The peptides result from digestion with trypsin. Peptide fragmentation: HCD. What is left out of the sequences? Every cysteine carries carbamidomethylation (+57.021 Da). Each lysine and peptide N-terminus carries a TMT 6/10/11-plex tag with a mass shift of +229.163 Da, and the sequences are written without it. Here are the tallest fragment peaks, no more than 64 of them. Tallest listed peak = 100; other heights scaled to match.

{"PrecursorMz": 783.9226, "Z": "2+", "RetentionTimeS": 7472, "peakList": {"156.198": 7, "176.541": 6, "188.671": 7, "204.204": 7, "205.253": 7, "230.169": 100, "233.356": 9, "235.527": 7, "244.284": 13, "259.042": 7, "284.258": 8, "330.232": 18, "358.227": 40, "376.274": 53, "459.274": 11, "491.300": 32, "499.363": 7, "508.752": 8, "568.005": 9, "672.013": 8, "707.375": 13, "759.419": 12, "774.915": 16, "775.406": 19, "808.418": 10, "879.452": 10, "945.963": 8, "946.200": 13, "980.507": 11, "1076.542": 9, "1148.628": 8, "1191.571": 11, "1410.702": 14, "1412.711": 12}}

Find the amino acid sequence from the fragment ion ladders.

The precursor, m/z 783.9226 with charge state 2+, has neutral mass 1565.831 Da.

y series from the C-terminal end, starting value H2O + H+ (19.018):
y1 376.274: +357.256 = K(+229.16)
y2 491.300: +115.026 = D
y4 707.375: +216.075 = perhaps D + T, or E + S (order unknown)
y5 808.418: +101.043 = T
y6 879.452: +71.034 = A
y7 980.507: +101.055 = T
From the last y ion to the intact peptide (MH+): 586.33 = a gap (residues unknown)

Beginning at a proton (1.007), read the b ions from the N-terminus:
b1 358.227: +357.220 = Q with the terminal +229.16
b2 459.274: +101.047 = T
b ion 759.419: +300.145 = a gap (residues unknown)
b ion 1076.542: +317.123 = perhaps M + W (order unknown)
b ion 1191.571: +115.029 = D
Interval from the last b ion to the full peptide (MH+ less H2O): 357.26 = K(+229.16)

From b 459.274, y 980.507 and the neutral mass: 128.06 = Q

These singly charged ions give only part of the sequence: QTQTAT(216.075 Da)DK.

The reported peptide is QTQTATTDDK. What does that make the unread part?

The gap of 216.075 is TD, calculated 216.075.
The whole peptide comes to 1565.830 Da, against 1565.831 measured.

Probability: 99%
Labelled peaks: intact tag = 230.169; a1 = 330.232; b1 = 358.227; y1 = 376.274; b2 = 459.274; y2 = 491.300; y4 = 707.375; b5 = 759.419; prec-H2O²⁺ = 774.915; prec-NH3²⁺ = 775.406; y5 = 808.418; y6 = 879.452; y7 = 980.507; b8 = 1076.542; b9 = 1191.571